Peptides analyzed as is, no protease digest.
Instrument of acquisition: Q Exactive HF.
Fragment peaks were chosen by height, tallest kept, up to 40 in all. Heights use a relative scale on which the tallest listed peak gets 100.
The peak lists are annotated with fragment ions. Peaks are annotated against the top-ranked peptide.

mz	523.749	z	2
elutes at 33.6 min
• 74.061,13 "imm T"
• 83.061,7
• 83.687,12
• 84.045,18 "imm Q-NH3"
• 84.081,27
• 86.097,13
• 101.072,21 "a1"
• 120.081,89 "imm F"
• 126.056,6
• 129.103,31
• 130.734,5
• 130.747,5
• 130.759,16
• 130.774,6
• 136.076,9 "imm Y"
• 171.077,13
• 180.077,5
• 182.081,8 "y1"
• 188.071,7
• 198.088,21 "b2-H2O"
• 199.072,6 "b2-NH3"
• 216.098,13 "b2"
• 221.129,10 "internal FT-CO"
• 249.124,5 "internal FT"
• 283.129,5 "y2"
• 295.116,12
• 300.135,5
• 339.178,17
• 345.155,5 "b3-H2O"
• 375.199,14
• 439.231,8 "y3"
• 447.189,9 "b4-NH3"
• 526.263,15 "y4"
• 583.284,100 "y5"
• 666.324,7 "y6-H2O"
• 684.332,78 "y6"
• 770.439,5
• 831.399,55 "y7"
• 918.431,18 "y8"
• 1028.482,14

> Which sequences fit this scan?
QSFTGSRTY, 99%